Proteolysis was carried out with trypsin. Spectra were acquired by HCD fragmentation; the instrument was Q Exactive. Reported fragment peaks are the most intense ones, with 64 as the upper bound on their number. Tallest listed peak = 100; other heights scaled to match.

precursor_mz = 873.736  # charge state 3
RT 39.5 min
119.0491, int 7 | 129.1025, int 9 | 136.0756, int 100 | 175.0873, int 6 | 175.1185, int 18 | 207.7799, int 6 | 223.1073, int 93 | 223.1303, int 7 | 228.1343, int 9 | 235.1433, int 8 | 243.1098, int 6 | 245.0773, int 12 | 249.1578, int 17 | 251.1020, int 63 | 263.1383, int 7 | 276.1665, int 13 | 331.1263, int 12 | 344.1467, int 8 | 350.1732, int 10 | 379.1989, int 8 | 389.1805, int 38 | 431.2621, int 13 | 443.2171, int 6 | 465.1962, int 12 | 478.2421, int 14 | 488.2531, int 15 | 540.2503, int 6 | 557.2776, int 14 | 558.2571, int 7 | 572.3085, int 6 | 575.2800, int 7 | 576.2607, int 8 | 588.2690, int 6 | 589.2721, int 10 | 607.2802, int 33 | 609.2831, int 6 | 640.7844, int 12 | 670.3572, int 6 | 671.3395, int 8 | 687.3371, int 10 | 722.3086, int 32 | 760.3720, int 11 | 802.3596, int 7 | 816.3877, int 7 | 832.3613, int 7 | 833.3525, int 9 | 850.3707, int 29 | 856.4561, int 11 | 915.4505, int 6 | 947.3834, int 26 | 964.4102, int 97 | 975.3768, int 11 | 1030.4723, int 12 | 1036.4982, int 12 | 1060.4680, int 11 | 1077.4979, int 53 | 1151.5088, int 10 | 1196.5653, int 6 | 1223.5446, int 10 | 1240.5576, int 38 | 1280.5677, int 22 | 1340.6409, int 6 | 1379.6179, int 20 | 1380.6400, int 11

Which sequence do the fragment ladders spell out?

Taking the precursor at m/z 873.736 with its charge of 3+, we get a neutral mass of 2618.186 Da.

Beginning at water plus a proton (19.018), read the y ions from the C-terminus:
y1 175.1185: +156.1007 = R
y2 276.1665: +101.0480 = T
y? 478.2421: +202.0756 = possibly A + M, or D + S, or T + T (order not shown)
y? 607.2802: +129.0381 = E
y? 722.3086: +115.0284 = D
y? 850.3707: +128.0621 = Q
y? 964.4102: +114.0395 = N
y? 1077.4979: +113.0877 = L/I
y? 1240.5576: +163.0597 = Y
Beyond the last y ion, up to the whole peptide (MH+): 1378.64 = a gap that this step does not resolve

b-ion series, N-terminus onward, starting at 1.007 (a proton):
b2 251.1020: +250.0947 = possibly S + Y (order not shown)
b3 350.1732: +99.0712 = V
b4 465.1962: +115.0230 = D
b? 1036.4982: +571.3020 = a gap that this step does not resolve
b? 1151.5088: +115.0106 = D
b? 1280.5677: +129.0589 = E
b? 1379.6179: +99.0502 = V

Reading, N- to C-terminus: [250.0947]VD[571.3020]DEVYLNQDE[202.0756]TR (unresolved stretches are given as masses). Leu and Ile weigh the same, so both are written L.

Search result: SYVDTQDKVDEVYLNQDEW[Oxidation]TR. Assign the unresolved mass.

The gap of 250.0947 is SY, calculated 250.095.
The gap of 571.3020 is TQDKV, calculated 571.297.
The gap of 202.0756 is W[Oxidation], calculated 202.074.
Peptide mass: 2618.177 Da (calculated).

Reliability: fairly confident
Peak identities: [(136.08, "Y immonium"), (175.12, "y1"), (223.11, "a2"), (228.13, "int. LN"), (235.14, "int. YV-CO"), (243.11, "int. NQ"), (245.08, "int. DE"), (251.10, "b2"), (263.14, "int. YV"), (276.17, "y2"), (344.15, "int. VDE"), (350.17, "b3"), (465.20, "b4"), (478.24, "y3"), (576.26, "b10^2"), (589.27, "y4-H2O"), (607.28, "y4"), (640.78, "b11^2"), (722.31, "y5"), (832.36, "y6-H2O"), (833.35, "y6-NH3"), (850.37, "y6"), (947.38, "y7-NH3"), (964.41, "y7"), (1036.50, "b9"), (1060.47, "y8-NH3"), (1077.50, "y8"), (1151.51, "b10"), (1223.54, "y9-NH3"), (1240.56, "y9"), (1280.57, "b11"), (1379.62, "b12")]